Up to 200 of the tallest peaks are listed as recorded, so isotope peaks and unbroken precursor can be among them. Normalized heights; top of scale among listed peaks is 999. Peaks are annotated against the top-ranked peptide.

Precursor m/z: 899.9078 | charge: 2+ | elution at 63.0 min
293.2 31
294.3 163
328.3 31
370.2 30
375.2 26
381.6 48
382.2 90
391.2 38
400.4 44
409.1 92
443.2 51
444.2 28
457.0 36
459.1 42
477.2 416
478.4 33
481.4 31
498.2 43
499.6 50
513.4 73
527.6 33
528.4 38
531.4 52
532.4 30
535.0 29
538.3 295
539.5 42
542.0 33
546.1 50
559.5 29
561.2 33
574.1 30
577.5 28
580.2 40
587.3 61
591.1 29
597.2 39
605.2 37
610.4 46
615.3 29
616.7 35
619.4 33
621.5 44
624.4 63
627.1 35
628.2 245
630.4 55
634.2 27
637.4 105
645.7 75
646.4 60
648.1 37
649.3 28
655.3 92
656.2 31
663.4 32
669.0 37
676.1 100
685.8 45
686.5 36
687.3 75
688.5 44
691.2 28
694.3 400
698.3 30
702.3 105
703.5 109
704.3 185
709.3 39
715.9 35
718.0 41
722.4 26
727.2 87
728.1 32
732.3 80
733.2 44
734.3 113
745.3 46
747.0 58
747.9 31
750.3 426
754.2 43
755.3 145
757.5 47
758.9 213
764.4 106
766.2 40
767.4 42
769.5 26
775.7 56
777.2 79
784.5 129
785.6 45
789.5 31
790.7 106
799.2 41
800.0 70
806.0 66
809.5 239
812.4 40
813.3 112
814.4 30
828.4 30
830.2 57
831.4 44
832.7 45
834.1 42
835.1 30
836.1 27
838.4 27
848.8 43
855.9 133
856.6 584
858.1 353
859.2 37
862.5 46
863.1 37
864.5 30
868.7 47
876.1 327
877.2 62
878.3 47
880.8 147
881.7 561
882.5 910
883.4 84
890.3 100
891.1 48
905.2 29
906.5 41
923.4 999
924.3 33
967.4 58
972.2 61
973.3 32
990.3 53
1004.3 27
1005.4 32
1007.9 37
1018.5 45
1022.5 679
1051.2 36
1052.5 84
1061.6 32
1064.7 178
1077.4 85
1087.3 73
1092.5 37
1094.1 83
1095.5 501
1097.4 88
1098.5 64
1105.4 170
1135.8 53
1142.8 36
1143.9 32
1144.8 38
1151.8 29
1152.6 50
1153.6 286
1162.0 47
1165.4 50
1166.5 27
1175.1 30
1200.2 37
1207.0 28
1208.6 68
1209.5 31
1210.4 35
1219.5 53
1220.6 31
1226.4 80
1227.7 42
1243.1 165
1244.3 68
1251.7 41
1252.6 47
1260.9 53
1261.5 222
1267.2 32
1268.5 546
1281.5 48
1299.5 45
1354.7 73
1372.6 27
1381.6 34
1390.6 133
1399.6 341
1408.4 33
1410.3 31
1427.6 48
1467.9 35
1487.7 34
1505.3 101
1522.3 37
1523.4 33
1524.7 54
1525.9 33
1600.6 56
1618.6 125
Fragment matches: y(2) +LR[Label:13C(6)] (294.3), y(3) +D (409.1), y(4) +E (538.3), y(5) +V (637.4), y(6) +G (694.3), y(7) +D (809.5), y(8) +N (923.4), y(9) +V (1022.5), y(10) +M (1153.6), y(11) +D (1268.5), y(12) +M (1399.6), y(13)^2 +Q (764.4), b(7) (777.2), b(9) +VN (990.3), b(10) +D (1105.4), b(12) +GV (1261.5), b(13) +E (1390.6), b(15) +DL (1618.6), y(3)-H2O (391.2), y(12)-H2O (1381.6), y(13)-H2O^2 (755.3), b(4)-H2O (382.2), b(6)-H2O (628.2), b(15)-H2O (1600.6), a(10) (1077.4), y(8) 13C (924.3)
Rank 1: EAAQMDMVNDGVEDLR[Label:13C(6)], probability 99%
Monoisotopic mass: 1797.7969 Da
Bonds covered: 13 of 15
From protein: Glutathione S-transferase P 1 (Gstp1, P19157)
Location: 86-101
Organism: Mus musculus
Order taken from the database: E1-A3

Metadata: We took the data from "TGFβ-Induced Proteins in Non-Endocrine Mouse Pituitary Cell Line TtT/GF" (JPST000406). Sample organism: Mus musculus. Conditions of this sample: strain: TtT/GF; material: cultured cells; silac mix: vehicle (light) and SB431542 TGFβ receptor I inhibitor (heavy); fraction: fraction 2. Enzyme: trypsin. Instrument for these spectra: LTQ Orbitrap. MS2 resolution: low (0.5 m/z tolerance).